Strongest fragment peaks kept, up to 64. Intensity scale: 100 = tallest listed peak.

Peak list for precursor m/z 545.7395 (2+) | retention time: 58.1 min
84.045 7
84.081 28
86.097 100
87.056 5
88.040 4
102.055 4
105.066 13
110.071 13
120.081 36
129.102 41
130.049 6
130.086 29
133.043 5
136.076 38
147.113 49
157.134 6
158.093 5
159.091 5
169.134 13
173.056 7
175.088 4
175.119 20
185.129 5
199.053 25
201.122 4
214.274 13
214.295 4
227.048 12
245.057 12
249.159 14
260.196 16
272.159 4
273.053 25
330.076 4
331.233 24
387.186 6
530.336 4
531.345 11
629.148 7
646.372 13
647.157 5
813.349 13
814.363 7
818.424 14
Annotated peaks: y1 at 147.113; y2 at 260.196; y3 at 331.233; y5 at 531.345; y6 at 646.372; y8 at 818.424; b2 at 273.053; b3 at 330.076; b6 at 647.157; y1-H2O at 129.102; y1-NH3 at 130.086; b6-H2O at 629.148; a2 at 245.057; int IA-CO at 157.134; int GD at 173.056; int IA at 185.129; int SI at 201.122; int SIA at 272.159; int DSIA at 387.186; imm E-H2O at 84.045; imm K-NH3 at 84.081; imm L/I at 86.097; imm D at 88.040; imm E at 102.055
Leading candidate: C[+39.9949]EGDDSIAIK
Reliability: fair, 75%
Precursor neutral mass: 1089.464 Da

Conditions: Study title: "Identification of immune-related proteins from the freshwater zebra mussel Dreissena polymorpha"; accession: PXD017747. Material from Dreissena polymorpha was analysed. For digestion, trypsin was used. Run on Q Exactive HF.